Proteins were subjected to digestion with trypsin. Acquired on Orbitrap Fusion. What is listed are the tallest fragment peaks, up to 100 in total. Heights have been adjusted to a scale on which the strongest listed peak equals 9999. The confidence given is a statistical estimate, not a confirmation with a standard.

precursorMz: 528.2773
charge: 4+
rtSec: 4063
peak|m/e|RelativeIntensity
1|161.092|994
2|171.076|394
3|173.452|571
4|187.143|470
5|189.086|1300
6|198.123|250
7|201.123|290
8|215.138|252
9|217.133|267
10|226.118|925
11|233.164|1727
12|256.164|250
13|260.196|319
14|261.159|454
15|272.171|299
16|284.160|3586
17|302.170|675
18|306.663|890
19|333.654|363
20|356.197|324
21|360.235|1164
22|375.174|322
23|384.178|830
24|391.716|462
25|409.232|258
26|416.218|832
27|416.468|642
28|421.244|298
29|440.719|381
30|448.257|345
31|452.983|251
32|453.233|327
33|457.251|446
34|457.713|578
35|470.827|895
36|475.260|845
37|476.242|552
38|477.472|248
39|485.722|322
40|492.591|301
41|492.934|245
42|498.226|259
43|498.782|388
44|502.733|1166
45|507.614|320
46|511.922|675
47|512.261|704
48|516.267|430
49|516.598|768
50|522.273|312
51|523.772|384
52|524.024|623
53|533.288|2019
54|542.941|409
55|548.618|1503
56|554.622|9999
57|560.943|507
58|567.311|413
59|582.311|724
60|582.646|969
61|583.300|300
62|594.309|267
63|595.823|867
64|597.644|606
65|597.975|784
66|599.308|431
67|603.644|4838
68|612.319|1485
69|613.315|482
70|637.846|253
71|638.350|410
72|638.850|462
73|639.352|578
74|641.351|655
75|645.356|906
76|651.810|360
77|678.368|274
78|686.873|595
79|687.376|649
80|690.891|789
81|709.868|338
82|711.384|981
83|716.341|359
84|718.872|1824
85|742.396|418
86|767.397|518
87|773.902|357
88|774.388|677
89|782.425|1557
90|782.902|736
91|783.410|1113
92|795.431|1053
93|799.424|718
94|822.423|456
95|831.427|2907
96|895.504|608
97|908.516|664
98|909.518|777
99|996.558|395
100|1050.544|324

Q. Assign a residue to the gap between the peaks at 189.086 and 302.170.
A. Subtraction gives 113.084, which matches the residue mass of leucine or isoleucine (L/I) (113.084).

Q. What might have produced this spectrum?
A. STIFPQM(+15.99)VGHTIAVHDGRK, probability 0.99

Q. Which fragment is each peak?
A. 554.62 y15+++, 603.64 y16+++, 284.16 b3-H2O+, 831.43 y15++, 718.87 y13++, 233.16 internal IF-CO, 782.43 y7+, 612.32 y5+, 189.09 b2+, 360.24 y3+, 783.41 y14++ isotope, 161.09 a2+, 711.38 y6+, 226.12 internal PQ, 645.36 y12++, 306.66 y5++, 595.82 y11++, 475.26 y4+, 782.90 y14++, 799.42 y15-CH4SO++, 774.39 y14-NH3++, 302.17 b3+, 687.38 y13-CH4SO++ isotope, 524.02 precursor-NH3++++, 895.50 y8+, 686.87 y13-CH4SO++, 187.14 internal TI-CO, 391.72 y7++, 822.42 y15-H2O++, 261.16 internal IF, 457.25 y4-H2O+, 567.31 y10++, 996.56 y9+, 171.08 b2-H2O+, 498.78 y9++, 523.77 precursor-H2O++++, 773.90 y14-H2O++, 448.26 y8++, 709.87 y13-H2O++, 453.23 y16++++ isotope, 356.20 y6++, 522.27 y14+++, 594.31 y5-H2O+, 215.14 internal TI, 452.98 y16++++, 198.12 internal PQ-CO